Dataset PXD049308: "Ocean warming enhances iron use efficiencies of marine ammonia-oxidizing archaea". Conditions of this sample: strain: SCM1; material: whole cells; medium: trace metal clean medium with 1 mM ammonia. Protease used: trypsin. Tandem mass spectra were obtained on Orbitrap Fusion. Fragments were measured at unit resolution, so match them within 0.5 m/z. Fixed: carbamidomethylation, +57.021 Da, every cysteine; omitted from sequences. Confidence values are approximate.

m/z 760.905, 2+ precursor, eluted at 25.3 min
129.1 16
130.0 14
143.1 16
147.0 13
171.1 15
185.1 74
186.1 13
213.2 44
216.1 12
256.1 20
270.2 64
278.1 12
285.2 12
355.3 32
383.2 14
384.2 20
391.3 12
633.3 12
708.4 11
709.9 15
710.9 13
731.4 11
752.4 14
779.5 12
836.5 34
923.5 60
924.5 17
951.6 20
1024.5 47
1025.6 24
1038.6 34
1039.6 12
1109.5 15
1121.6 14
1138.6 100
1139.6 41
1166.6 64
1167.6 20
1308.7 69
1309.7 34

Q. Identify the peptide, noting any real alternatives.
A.
1. IVGINTSGASTELMK, almost certain

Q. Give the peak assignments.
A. 129.1 (y1-H2O), 147.0 (y1), 185.1 (a2), 213.2 (b2), 270.2 (b3), 278.1 (y2), 355.3 (a4), 383.2 (b4), 391.3 (y3), 708.4 (y6), 779.5 (y7), 836.5 (y8), 923.5 (y9), 924.5 (y9 iso1), 1024.5 (y10), 1025.6 (y10 iso1), 1121.6 (y11-NH3), 1138.6 (y11), 1139.6 (y11 iso1), 1308.7 (y13), 1309.7 (y13 iso1)

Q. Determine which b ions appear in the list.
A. b2, b3 and b4.

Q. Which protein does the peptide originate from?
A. Inositol-phosphate phosphatase (Nmar_0268, A9A336), residues 155 to 169.

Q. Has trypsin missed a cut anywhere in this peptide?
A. No.